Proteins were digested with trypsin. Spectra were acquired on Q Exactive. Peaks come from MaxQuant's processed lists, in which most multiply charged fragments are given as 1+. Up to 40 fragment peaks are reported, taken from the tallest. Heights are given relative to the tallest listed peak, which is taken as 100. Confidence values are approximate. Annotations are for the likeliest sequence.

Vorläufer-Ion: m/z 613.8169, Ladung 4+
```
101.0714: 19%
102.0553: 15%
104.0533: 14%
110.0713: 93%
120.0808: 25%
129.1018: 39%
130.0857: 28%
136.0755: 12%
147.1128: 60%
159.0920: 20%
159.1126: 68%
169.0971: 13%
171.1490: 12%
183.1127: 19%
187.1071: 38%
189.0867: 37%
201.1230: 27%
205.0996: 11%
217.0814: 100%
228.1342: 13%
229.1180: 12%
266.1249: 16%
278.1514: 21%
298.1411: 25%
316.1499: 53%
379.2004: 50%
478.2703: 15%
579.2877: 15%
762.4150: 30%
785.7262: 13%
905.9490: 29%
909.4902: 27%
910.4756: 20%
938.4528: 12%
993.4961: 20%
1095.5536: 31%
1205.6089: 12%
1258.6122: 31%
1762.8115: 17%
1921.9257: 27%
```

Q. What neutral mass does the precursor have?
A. 2451.238 Da, from (m/z − 1.00728) × 4.

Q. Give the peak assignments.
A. 101.0714: imm Q | 102.0553: imm E | 104.0533: imm M | 110.0713: imm H | 120.0808: imm F | 129.1018: y1-H2O | 130.0857: y1-NH3 | 147.1128: y1 | 159.0920: imm W | 159.1126: a2 | 169.0971: b2-H2O | 183.1127: int VT-H2O | 187.1071: b2 | 189.0867: int SE-CO | 201.1230: int VT | 217.0814: int SE | 228.1342: int VQ | 229.1180: int EV | 266.1249: int QH | 278.1514: y2 | 298.1411: b3-H2O | 316.1499: b3 | 379.2004: y3 | 478.2703: y4 | 762.4150: y7 | 905.9490: y15^2 | 909.4902: y8 | 1095.5536: y9 | 1205.6089: y10-H2O | 1921.9257: y16-NH3

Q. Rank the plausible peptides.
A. VSEVVQHELAHQWFGNLVTMK - 0.99